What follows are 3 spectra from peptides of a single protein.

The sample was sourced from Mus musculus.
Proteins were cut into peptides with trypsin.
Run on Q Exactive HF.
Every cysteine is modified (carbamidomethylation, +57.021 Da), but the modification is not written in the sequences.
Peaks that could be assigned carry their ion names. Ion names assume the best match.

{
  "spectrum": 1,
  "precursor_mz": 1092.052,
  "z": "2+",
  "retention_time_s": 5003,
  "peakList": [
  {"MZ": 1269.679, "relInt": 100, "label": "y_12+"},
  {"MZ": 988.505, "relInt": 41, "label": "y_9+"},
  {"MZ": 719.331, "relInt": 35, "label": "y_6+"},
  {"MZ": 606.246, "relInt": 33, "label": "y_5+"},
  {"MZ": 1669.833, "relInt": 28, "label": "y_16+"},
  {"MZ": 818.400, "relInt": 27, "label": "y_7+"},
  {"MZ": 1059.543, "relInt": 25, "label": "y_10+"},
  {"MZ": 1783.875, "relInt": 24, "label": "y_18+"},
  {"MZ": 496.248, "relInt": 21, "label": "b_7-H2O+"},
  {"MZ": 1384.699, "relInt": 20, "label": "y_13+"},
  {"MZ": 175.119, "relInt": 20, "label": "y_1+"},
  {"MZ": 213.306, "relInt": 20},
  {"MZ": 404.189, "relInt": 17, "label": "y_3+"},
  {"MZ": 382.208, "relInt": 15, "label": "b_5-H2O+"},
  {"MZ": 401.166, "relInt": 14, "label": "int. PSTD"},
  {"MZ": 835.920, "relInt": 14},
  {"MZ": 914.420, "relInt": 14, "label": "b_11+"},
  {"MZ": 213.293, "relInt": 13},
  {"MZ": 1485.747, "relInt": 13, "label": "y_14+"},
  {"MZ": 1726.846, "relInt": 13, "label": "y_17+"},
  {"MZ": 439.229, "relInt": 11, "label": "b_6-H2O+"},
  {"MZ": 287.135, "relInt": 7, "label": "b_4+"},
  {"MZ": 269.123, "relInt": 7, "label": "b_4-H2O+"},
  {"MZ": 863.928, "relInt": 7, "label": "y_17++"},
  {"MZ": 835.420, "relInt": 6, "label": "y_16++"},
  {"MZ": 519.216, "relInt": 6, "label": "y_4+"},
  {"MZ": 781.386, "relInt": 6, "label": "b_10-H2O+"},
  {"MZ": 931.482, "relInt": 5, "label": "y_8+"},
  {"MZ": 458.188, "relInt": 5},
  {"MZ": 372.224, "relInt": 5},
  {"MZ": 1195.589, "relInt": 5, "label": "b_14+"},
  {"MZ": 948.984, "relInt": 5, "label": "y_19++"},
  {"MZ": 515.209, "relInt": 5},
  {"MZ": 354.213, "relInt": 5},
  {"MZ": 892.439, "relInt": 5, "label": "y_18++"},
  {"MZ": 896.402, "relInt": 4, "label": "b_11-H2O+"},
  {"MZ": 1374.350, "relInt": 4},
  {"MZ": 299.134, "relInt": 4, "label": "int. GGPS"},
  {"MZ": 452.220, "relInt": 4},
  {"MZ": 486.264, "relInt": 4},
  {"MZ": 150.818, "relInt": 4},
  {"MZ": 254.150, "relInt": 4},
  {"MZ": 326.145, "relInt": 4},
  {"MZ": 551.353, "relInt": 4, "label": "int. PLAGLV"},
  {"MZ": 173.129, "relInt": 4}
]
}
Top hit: GAGTLGGPSTDPLAGLVLSDNDR (prob. 99%)

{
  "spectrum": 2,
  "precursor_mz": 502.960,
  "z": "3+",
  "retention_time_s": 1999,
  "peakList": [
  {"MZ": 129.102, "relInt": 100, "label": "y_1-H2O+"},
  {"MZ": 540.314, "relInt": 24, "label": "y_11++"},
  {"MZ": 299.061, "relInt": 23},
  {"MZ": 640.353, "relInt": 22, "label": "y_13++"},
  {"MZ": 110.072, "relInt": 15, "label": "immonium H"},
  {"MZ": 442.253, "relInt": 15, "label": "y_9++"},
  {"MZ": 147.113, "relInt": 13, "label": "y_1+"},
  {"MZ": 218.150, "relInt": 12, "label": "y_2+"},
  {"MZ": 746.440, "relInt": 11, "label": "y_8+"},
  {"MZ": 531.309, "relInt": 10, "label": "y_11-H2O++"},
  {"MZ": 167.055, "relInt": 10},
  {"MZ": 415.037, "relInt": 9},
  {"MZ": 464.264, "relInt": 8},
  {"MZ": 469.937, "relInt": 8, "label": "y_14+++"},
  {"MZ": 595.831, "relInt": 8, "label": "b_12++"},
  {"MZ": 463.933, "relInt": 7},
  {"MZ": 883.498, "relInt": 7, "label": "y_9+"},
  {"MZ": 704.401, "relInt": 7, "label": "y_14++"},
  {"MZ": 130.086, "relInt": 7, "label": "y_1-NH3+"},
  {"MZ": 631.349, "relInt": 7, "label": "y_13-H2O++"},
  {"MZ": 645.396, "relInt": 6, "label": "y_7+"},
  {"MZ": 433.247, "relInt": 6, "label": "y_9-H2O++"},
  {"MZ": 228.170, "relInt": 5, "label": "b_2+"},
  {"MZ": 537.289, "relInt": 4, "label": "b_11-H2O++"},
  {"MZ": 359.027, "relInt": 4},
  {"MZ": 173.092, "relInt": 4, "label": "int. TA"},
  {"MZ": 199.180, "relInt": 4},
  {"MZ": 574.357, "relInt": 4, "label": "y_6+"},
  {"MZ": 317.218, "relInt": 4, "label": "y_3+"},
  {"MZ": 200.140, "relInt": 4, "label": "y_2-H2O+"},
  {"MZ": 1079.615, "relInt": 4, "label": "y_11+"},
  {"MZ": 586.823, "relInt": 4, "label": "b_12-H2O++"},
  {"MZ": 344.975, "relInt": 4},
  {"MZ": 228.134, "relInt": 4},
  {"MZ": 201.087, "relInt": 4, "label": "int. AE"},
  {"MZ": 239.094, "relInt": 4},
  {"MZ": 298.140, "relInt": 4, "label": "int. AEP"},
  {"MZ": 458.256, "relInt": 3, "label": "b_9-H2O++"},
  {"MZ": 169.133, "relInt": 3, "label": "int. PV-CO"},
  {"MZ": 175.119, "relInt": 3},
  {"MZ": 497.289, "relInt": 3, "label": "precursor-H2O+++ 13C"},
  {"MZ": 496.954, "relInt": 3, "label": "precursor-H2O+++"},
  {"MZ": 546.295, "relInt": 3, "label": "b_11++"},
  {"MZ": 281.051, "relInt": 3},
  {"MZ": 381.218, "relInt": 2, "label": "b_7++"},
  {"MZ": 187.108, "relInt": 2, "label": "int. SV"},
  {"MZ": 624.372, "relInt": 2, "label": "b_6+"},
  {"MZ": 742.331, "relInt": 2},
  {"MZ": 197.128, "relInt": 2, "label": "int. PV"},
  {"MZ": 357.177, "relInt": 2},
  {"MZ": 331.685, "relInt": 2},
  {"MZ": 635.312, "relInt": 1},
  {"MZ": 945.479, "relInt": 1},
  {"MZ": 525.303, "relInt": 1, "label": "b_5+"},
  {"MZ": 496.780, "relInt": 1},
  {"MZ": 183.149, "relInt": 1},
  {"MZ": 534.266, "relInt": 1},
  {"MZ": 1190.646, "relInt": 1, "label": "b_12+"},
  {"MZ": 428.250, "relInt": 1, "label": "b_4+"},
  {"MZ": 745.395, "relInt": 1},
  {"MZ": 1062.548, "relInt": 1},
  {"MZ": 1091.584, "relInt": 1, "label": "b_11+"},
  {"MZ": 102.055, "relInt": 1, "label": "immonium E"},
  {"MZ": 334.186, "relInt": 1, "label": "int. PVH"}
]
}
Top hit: VKAEPVHTAASVVAK (prob. 99%)

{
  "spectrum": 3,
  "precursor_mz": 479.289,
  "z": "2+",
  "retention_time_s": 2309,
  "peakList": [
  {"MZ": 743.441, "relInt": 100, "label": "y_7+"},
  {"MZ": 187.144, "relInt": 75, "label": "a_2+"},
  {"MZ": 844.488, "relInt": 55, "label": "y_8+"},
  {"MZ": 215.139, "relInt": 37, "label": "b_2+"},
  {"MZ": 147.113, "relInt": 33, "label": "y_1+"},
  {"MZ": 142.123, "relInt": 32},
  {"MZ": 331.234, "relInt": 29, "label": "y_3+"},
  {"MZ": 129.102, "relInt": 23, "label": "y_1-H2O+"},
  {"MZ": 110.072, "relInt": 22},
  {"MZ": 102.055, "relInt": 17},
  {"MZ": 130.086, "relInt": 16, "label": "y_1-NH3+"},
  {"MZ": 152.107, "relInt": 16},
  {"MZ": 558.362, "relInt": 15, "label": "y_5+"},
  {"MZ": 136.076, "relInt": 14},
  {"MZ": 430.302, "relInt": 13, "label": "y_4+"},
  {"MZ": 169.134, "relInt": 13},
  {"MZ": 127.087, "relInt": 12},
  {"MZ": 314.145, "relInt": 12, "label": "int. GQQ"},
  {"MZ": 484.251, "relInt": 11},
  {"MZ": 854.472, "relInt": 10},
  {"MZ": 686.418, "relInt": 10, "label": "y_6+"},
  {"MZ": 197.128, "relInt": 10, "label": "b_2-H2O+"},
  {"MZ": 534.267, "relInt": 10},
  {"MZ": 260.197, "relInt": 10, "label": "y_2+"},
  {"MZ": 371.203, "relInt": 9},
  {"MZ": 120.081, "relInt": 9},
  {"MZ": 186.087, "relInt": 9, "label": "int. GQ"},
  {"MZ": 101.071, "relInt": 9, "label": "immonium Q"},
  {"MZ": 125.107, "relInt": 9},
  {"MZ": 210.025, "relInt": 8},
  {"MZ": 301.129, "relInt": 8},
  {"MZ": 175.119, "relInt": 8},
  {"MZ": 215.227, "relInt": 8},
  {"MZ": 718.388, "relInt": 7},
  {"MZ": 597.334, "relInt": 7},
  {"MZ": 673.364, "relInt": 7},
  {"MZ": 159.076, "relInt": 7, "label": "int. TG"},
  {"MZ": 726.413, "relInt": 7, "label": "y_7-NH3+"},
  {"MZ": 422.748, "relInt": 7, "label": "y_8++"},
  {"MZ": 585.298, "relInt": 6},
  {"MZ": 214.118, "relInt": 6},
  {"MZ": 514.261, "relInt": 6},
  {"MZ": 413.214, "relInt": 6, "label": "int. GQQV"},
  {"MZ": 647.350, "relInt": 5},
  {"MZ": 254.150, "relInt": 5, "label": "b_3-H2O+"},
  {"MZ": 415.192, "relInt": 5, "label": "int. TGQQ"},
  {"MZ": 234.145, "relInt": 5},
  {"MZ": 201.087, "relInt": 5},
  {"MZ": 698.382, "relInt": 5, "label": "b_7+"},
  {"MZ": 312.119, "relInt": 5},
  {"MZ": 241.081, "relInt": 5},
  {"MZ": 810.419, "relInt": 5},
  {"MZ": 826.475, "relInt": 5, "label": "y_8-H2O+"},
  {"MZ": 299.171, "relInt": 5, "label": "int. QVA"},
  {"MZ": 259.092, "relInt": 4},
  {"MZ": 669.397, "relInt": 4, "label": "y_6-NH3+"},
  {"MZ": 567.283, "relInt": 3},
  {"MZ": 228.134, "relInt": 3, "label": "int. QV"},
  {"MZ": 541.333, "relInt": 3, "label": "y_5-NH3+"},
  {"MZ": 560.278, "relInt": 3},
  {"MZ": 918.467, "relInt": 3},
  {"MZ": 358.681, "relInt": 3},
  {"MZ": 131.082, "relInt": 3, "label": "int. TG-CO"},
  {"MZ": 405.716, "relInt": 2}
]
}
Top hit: LTGQQVAIK (prob. 99%)

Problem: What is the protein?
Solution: Mitogen-activated protein kinase 7 (Mapk7, Q9WVS8).

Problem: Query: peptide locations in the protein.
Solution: VKAEPVHTAASVVAK (21-35), LTGQQVAIK (76-84), GAGTLGGPSTDPLAGLVLSDNDR (544-566).

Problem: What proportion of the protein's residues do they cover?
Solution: 47 of 806 residues; coverage 6%.